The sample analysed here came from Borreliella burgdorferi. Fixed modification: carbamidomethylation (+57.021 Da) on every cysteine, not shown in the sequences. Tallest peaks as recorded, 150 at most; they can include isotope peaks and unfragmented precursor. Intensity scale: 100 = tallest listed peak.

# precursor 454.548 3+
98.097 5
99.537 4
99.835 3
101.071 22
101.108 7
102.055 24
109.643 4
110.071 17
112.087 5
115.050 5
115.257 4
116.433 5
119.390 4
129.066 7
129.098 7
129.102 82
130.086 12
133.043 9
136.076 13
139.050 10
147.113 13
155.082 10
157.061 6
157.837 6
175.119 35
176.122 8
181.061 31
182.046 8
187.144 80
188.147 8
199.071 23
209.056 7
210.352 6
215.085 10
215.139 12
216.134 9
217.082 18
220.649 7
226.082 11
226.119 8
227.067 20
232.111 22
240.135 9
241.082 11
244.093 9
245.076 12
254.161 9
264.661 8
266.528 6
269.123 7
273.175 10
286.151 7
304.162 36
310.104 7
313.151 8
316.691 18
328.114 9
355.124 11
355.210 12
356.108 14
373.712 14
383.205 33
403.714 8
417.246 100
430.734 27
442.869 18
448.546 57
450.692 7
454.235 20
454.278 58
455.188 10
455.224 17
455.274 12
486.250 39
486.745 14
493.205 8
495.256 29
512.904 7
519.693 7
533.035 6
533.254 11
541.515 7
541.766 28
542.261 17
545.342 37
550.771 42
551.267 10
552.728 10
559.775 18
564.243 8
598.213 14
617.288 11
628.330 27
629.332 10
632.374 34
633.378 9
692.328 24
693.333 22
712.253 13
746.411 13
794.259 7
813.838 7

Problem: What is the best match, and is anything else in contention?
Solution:
  QN[+0.9840]EENNSKLER - 98%

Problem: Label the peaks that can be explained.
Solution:
175.119	y1
304.162	y2
417.246	y3
545.342	y4
273.175	y4 2+
632.374	y5
316.691	y5 2+
746.411	y6
373.712	y6 2+
430.734	y7 2+
495.256	y8 2+
559.775	y9 2+
617.288	y10 2+
244.093	b2
286.151	y2-H2O
264.661	y4-NH3 2+
486.250	y8-H2O 2+
486.745	y8-NH3 2+
550.771	y9-H2O 2+
226.082	b2-H2O
227.067	b2-NH3
355.124	b3-H2O
356.108	b3-NH3
598.213	b5-H2O
712.253	b6-H2O
101.071	a1
448.546	prec-H2O 3+
216.134	SK internal
217.082	N[+0.9840]E-CO internal
245.076	N[+0.9840]E internal
101.108	imm K
102.055	imm E
112.087	imm R-NH3
176.122	y1 iso1
551.267	y9-H2O 2+ iso1
633.378	y5 iso1

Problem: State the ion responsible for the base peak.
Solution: The ion y3 gives the peak at m/z 417.246; it corresponds to the last 3 residues (LER), charge 1+.

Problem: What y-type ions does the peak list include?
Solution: y1, y2, y3, y4, y5, y6, y7, y8, y9 and y10.

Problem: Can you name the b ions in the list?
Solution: b2.

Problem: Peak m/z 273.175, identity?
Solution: m/z: 273.175 | Ion: y4 2+ | Description: the last 4 residues (KLER), charge 2+